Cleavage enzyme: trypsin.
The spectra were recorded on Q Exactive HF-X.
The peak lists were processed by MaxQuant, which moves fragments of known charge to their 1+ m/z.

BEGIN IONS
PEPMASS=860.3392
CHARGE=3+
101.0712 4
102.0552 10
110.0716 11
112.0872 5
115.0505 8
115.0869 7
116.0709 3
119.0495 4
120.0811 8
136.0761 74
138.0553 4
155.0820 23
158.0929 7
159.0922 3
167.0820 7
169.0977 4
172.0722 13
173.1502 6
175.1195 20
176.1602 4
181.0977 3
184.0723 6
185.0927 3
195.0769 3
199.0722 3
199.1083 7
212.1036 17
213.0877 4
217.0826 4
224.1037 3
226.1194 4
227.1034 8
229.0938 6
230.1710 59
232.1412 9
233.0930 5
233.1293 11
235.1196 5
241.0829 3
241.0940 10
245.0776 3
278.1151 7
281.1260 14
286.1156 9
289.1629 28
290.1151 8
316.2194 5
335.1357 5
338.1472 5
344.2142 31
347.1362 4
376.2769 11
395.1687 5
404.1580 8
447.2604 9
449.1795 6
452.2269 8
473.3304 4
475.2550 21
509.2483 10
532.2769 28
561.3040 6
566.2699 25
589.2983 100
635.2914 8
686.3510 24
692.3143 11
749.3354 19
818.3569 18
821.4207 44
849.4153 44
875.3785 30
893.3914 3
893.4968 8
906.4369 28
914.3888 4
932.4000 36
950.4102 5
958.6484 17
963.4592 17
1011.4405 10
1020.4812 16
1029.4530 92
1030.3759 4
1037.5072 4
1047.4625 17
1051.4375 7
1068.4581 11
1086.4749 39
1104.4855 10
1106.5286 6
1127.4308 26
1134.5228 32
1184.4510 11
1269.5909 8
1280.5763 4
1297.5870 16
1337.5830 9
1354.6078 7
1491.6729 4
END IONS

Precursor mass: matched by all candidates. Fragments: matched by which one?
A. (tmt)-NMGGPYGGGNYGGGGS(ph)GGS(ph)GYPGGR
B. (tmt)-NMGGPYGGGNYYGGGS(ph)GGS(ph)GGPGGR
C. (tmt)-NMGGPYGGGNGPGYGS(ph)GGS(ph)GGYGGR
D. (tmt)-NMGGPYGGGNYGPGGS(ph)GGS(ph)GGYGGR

(tmt)-NMGGPYGGGNYGPGGS(ph)GGS(ph)GGYGGR, candidate D.

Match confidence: 0.85
Could also be: (tmt)-NMGGPYGGGNY(ph)GPGGSGGS(ph)GGYGGR (confidence 0.15)
Explained peaks for the leading candidate: immonium R-NH3 112.09; GG internal 115.05; immonium Y 136.08; GP internal 155.08; y1-NH3 158.09; GN internal 172.07; y1 175.12; GGP internal 212.10; GGN internal 229.09; whole tag 230.17; y2 232.14; NY internal 278.12; GGGN internal 286.12; y3 289.16; a1 316.22; GNY internal 335.14; b1 344.21; a2 447.26; y4 452.23; b2 475.26; y5 509.25; b3 532.28; a4 561.30; y6 566.27; b4 589.30; y7-H3PO4 635.29; b5 686.35; y8-H3PO4 692.31; y9-H3PO4 749.34; a6 821.42; b6 849.42; b7 906.44; b8 963.46; b9 1020.48; y12-H3PO4 1030.38; a10 1106.53; y13-H3PO4 1127.43; b10 1134.52; y14-H3PO4 1184.45; a11 1269.59; b11 1297.59; b12-NH3 1337.58; b12 1354.61